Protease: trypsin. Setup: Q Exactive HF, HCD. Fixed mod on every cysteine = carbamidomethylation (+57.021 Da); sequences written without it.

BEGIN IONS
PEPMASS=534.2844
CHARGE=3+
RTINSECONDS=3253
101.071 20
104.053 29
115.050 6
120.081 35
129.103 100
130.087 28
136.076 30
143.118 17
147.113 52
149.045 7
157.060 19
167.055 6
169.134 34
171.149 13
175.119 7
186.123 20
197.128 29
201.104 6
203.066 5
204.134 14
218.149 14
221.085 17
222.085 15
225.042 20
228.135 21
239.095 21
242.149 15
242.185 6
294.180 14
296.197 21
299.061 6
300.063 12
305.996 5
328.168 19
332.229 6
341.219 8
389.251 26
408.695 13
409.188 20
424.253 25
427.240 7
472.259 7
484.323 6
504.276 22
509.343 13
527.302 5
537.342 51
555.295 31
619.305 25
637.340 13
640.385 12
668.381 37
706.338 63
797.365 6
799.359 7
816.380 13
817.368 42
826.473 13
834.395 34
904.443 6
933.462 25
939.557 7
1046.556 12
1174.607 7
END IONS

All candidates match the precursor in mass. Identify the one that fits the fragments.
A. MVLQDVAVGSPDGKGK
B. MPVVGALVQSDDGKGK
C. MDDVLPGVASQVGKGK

B, which is MPVVGALVQSDDGKGK.

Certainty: almost certain, 99%
Fragment ions:
  101.071 immonium Q
  104.053 immonium M
  129.103 y1-H2O
  130.087 y1-NH3
  147.113 y1
  169.134 int PV-CO
  186.123 y2-H2O
  197.128 int PV
  201.104 a2
  203.066 int SD
  204.134 y2
  228.135 int VQ
  242.149 int GAL
  296.197 int PVV
  328.168 b3
  332.229 y3
  341.219 int LVQ
  389.251 y4
  408.695 y8-H2O^2+
  409.188 y8-NH3^2+
  424.253 int PVVGA
  427.240 b4
  504.276 y5
  527.302 a6
  537.342 int PVVGAL
  555.295 b6
  619.305 y6
  637.340 y13^2+
  640.385 a7
  668.381 b7
  706.338 y7
  816.380 y8-H2O
  817.368 y8-NH3
  834.395 y8
  933.462 y9
  1046.556 y10
  1174.607 y12